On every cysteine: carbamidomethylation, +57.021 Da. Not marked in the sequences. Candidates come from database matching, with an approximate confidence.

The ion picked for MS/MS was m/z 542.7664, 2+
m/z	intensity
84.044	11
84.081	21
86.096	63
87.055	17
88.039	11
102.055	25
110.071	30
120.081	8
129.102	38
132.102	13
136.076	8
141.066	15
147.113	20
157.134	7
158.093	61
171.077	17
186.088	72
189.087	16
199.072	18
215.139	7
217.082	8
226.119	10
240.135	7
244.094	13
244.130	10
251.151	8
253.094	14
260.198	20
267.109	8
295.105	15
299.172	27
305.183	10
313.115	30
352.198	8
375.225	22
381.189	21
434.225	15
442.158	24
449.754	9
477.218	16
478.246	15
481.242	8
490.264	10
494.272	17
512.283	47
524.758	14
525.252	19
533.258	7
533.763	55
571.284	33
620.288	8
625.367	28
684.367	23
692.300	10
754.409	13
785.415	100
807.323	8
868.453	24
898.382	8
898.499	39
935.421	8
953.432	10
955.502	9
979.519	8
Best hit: ESNELHDKL, 99%
PTMs: none
Backbone bonds with an ion: 8 of 8
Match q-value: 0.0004
Protein: 2-amino-3-ketobutyrate coenzyme A ligase (kbl, A0A2G9II59)
Taxon: Prevotella intermedia
Precursor neutral mass: 1083.518 Da
Order not fixed by the main ion series: none
Fragment ions: 84.044 -> E-18 immonium; 84.081 -> K-17 immonium; 86.096 -> L/I immonium; 87.055 -> N immonium; 88.039 -> D immonium; 102.055 -> a1; 110.071 -> H immonium; 132.102 -> y1; 189.087 -> a2; 199.072 -> b2-18; 217.082 -> b2; 244.094 -> internal NE; 244.130 -> internal DK; 251.151 -> internal LH; 253.094 -> internal HD; 260.198 -> y2; 313.115 -> b3-18; 375.225 -> y3; 381.189 -> internal HDK; 442.158 -> b4-18; 477.218 -> b8(2+); 478.246 -> y8(2+); 494.272 -> y4-18; 512.283 -> y4; 533.763 -> precursor-18(2+); 625.367 -> y5; 692.300 -> b6-18; 754.409 -> y6; 807.323 -> b7-18; 868.453 -> y7; 935.421 -> b8-18; 953.432 -> b8

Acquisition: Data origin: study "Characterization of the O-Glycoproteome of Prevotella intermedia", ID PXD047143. The origin of the sample is Prevotella intermedia ATCC 25611 = DSM 20706. Experimental condition: strain: ATCC 25611. Peptides were generated by digestion with trypsin. The spectra were recorded on Orbitrap Fusion Lumos.